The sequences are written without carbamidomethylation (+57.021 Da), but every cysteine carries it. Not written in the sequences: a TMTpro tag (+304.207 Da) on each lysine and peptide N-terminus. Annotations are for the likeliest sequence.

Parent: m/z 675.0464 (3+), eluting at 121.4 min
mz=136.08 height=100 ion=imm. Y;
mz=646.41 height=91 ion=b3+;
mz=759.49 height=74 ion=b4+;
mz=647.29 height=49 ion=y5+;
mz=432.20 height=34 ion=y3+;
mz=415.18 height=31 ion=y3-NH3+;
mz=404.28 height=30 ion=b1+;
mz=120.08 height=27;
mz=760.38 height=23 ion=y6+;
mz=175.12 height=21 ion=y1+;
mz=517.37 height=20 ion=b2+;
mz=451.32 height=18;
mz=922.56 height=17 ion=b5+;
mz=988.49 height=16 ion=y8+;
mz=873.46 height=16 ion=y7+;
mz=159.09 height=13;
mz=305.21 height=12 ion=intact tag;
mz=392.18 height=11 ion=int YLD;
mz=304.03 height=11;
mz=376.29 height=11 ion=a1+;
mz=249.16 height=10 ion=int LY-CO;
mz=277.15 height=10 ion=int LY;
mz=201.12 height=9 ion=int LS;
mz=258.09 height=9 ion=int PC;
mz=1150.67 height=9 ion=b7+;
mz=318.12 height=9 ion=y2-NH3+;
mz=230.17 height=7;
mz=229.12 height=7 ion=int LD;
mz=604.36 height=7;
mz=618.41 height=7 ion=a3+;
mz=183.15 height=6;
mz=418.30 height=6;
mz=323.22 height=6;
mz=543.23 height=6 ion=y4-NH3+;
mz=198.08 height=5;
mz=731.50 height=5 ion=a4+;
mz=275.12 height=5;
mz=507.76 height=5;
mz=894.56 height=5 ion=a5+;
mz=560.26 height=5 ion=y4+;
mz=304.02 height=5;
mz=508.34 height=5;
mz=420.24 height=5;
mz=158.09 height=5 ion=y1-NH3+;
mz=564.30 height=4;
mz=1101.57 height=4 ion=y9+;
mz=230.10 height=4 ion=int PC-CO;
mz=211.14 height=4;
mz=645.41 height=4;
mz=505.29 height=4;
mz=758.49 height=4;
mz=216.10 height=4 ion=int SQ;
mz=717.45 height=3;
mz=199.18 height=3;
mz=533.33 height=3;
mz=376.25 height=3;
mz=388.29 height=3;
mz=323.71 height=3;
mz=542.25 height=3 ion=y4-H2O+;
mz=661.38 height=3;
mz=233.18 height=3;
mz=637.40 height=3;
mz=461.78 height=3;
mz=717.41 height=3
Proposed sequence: VLELYLDLLSQPCR, 99%
Mods: only the fixed ones; Formula: C85[13C]7H152N20[15N]2O26S; Calculated mass: 2022.1144 Da; Error: +1.4 ppm; Explained intensity: 78%; Bond coverage: 12 of 13; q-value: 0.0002; Protein's organism: Rattus norvegicus

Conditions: The specimen is from Rattus norvegicus. The sample: strain: Wistar (RjHan:WI), male; material: liver; fraction: 1. Digested with trypsin. Fragmentation: HCD; instrument: Q Exactive HF.